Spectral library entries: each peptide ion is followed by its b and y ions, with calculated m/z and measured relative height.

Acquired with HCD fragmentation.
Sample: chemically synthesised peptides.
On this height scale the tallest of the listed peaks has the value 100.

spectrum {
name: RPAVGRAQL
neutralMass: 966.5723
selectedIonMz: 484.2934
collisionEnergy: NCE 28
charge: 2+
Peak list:
132.102 : 6 "y(1)"
254.161 : 3 "b(2)"
260.160 : 3 "y(2)"
319.198 : 19 "b(6)(2+)"
325.198 : 3 "b(3)"
331.198 : 3 "y(3)"
354.717 : 14 "b(7)(2+)"
406.243 : 28 "y(8)(2+)"
418.746 : 35 "b(8)(2+)"
424.267 : 9 "b(4)"
544.320 : 6 "y(5)"
637.389 : 3 "b(6)"
643.389 : 7 "y(6)"
708.426 : 4 "b(7)"
714.426 : 8 "y(7)"
811.478 : 100 "y(8)"
}

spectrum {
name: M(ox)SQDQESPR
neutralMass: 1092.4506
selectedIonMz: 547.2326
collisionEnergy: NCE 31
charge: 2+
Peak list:
235.075 : 33 "b(2)"
272.172 : 27 "y(2)"
359.204 : 31 "y(3)"
488.246 : 31 "y(4)"
616.305 : 58 "y(5)"
731.332 : 100 "y(6)"
859.390 : 80 "y(7)"
946.422 : 29 "y(8)"
}

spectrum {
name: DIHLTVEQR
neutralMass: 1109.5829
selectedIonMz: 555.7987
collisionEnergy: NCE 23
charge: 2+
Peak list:
175.119 : 2 "y(1)"
229.118 : 1 "b(2)"
303.178 : 13 "y(2)"
366.177 : 41 "b(3)"
432.220 : 6 "y(3)"
441.743 : 100 "y(7)(2+)"
479.261 : 19 "b(4)"
498.285 : 26 "y(8)(2+)"
531.289 : 10 "y(4)"
580.309 : 7 "b(5)"
632.336 : 45 "y(5)"
679.377 : 1 "b(6)"
745.420 : 39 "y(6)"
808.420 : 6 "b(7)"
882.479 : 7 "y(7)"
936.479 : 1 "b(8)"
}

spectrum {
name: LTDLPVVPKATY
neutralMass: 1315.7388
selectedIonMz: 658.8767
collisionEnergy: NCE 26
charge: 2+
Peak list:
182.081 : 2 "y(1)"
215.139 : 9 "b(2)"
283.129 : 2 "y(2)"
330.166 : 59 "b(3)"
354.166 : 1 "y(3)"
437.755 : 22 "y(8)(2+)"
443.250 : 17 "b(4)"
482.261 : 1 "y(4)"
494.297 : 4 "y(9)(2+)"
517.816 : 1 "b(10)(2+)"
540.303 : 2 "b(5)"
551.811 : 1 "y(10)(2+)"
568.340 : 1 "b(11)(2+)"
579.314 : 46 "y(5)"
602.335 : 1 "y(11)(2+)"
639.371 : 3 "b(6)"
678.382 : 10 "y(6)"
738.440 : 4 "b(7)"
777.451 : 5 "y(7)"
874.503 : 100 "y(8)"
987.587 : 4 "y(9)"
1034.625 : 2 "b(10)"
1102.614 : 9 "y(10)"
1135.672 : 2 "b(11)"
1203.662 : 2 "y(11)"
}

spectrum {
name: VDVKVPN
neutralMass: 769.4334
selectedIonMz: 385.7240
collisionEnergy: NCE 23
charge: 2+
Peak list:
133.061 : 5 "y(1)"
215.103 : 48 "b(2)"
230.114 : 73 "y(2)"
278.676 : 1 "y(5)(2+)"
314.171 : 2 "b(3)"
319.697 : 1 "b(6)(2+)"
329.182 : 16 "y(3)"
442.266 : 100 "b(4)"
457.277 : 20 "y(4)"
541.334 : 12 "b(5)"
556.345 : 59 "y(5)"
638.387 : 2 "b(6)"
671.372 : 54 "y(6)"
}

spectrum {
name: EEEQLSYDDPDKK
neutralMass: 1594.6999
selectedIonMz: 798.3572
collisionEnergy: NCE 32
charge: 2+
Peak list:
147.113 : 10 "y(1)"
259.092 : 25 "b(2)"
275.208 : 42 "y(2)"
388.135 : 11 "b(3)"
390.235 : 4 "y(3)"
484.222 : 2 "y(8)(2+)"
487.287 : 100 "y(4)"
516.194 : 11 "b(4)"
540.764 : 2 "y(9)(2+)"
602.314 : 22 "y(5)"
604.793 : 2 "y(10)(2+)"
629.278 : 9 "b(5)"
669.315 : 4 "y(11)(2+)"
716.310 : 3 "b(6)"
717.341 : 18 "y(6)"
733.836 : 2 "y(12)(2+)"
879.373 : 1 "b(7)"
880.405 : 26 "y(7)"
967.437 : 86 "y(8)"
1080.521 : 39 "y(9)"
1109.427 : 1 "b(9)"
1208.579 : 7 "y(10)"
1337.622 : 7 "y(11)"
}

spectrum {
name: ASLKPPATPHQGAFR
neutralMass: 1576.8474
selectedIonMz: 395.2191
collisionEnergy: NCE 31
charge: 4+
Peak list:
159.076 : 11 "b(2)"
175.119 : 16 "y(1)"
289.656 : 2 "y(5)(2+)"
297.684 : 3 "b(6)(2+)"
305.159 : 3 "y(8)(3+)"
322.187 : 4 "y(2)"
358.185 : 31 "y(6)(2+)"
361.189 : 3 "y(10)(3+)"
393.224 : 3 "y(3)"
393.540 : 18 "y(11)(3+)"
400.255 : 2 "b(4)"
406.712 : 32 "y(7)(2+)"
436.239 : 5 "y(12)(3+)"
450.246 : 29 "y(4)"
457.236 : 6 "y(8)(2+)"
492.754 : 2 "y(9)(2+)"
497.308 : 8 "b(5)"
541.281 : 57 "y(10)(2+)"
578.305 : 40 "y(5)"
589.807 : 100 "y(11)(2+)"
594.361 : 2 "b(6)"
653.854 : 2 "y(12)(2+)"
715.363 : 13 "y(6)"
812.416 : 51 "y(7)"
913.464 : 8 "y(8)"
984.501 : 11 "y(9)"
1081.554 : 17 "y(10)"
}

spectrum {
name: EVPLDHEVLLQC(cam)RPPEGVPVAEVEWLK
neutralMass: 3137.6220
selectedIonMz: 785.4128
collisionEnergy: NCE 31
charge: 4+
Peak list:
147.113 : 16 "y(1)"
229.118 : 19 "b(2)"
260.197 : 12 "y(2)"
326.171 : 14 "b(3)"
346.174 : 2 "b(6)(2+)"
437.737 : 2 "y(7)(2+)"
446.276 : 19 "y(3)"
535.798 : 77 "y(9)(2+)"
575.319 : 14 "y(4)"
637.343 : 2 "b(11)(2+)"
674.387 : 20 "y(5)"
691.341 : 22 "b(6)"
775.417 : 2 "y(14)(2+)"
795.409 : 2 "b(13)(2+)"
803.430 : 23 "y(6)"
820.384 : 6 "b(7)"
843.935 : 3 "b(14)(2+)"
862.456 : 4 "y(22)(3+)"
874.467 : 100 "y(7)"
892.462 : 2 "b(15)(2+)"
898.458 : 6 "b(24)(3+)"
900.799 : 3 "y(23)(3+)"
919.452 : 9 "b(8)"
933.483 : 7 "y(16)(2+)"
956.983 : 4 "b(16)(2+)"
970.844 : 24 "y(25)(3+)"
973.535 : 28 "y(8)"
985.494 : 49 "b(17)(2+)"
997.512 : 7 "y(17)(2+)"
1032.536 : 8 "b(9)"
1035.028 : 46 "b(18)(2+)"
1054.054 : 6 "y(18)(2+)"
1070.588 : 51 "y(9)"
1110.596 : 6 "y(19)(2+)"
1133.089 : 3 "b(20)(2+)"
1145.620 : 4 "b(10)"
1160.130 : 5 "y(20)(2+)"
1168.607 : 3 "b(21)(2+)"
1224.651 : 5 "y(21)(2+)"
1233.128 : 7 "b(22)(2+)"
1273.679 : 2 "b(11)"
1350.694 : 3 "y(23)(2+)"
1549.826 : 3 "y(14)"
}

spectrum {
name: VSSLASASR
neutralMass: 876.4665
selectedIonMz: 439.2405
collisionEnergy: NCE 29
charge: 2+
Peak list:
175.119 : 5 "y(1)"
187.108 : 15 "b(2)"
246.132 : 1 "y(5)(2+)"
262.151 : 2 "y(2)"
274.140 : 7 "b(3)"
333.188 : 5 "y(3)"
387.224 : 1 "b(4)"
420.220 : 34 "y(4)"
458.261 : 1 "b(5)"
491.257 : 100 "y(5)"
604.341 : 19 "y(6)"
691.373 : 50 "y(7)"
778.405 : 41 "y(8)"
}

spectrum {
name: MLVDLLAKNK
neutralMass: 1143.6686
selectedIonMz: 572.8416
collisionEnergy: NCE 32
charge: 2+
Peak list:
147.113 : 8 "y(1)"
245.132 : 100 "b(2)"
261.156 : 21 "y(2)"
343.732 : 4 "y(6)(2+)"
344.200 : 10 "b(3)"
389.251 : 17 "y(3)"
401.245 : 4 "y(7)(2+)"
450.779 : 36 "y(8)(2+)"
459.227 : 15 "b(4)"
460.288 : 31 "y(4)"
507.321 : 21 "y(9)(2+)"
572.311 : 16 "b(5)"
685.395 : 2 "b(6)"
686.456 : 25 "y(6)"
756.432 : 2 "b(7)"
801.483 : 68 "y(7)"
884.527 : 2 "b(8)"
900.551 : 86 "y(8)"
998.570 : 2 "b(9)"
1013.635 : 14 "y(9)"
}